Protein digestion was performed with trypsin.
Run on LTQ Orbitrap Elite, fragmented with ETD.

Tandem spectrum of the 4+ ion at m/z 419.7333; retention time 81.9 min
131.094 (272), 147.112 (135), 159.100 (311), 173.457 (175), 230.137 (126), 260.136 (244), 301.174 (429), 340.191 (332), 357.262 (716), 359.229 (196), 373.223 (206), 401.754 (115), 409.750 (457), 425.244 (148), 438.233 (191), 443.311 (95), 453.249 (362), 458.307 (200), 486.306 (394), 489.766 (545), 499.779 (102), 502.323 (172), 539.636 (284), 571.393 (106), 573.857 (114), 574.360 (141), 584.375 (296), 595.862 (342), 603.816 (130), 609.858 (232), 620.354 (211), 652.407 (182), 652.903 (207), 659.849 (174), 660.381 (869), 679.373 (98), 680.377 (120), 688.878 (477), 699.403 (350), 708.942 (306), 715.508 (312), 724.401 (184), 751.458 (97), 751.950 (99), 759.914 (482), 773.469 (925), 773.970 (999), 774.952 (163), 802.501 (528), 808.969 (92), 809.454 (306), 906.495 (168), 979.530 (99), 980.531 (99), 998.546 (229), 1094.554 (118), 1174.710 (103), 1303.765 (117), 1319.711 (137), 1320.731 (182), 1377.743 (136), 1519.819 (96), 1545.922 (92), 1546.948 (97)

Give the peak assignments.
159.100,z1
230.137,z2
301.174,z3
438.233,z4
679.373,z6
340.191,z6^2
425.244,z8^2
489.766,z9^2
659.849,z12^2
359.229,c3
584.375,c5
699.403,c6
998.546,c9
499.779,c9^2
620.354,c11^2
688.878,c12^2
724.401,c13^2
759.914,c14^2
979.530,z9+H
1094.554,z10+H
1319.711,z12+H
980.531,z9+H 13C

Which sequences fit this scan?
{"LDIKPDEAVLQHAAR": "99%"}

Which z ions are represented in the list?
z1, z2, z3, z4, z6, z8, z9 and z12.

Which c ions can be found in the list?
c3, c5, c6, c9, c11, c12, c13 and c14.

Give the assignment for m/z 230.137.
m/z 230.137 is z2: the last 2 residues (AR), charge 1+.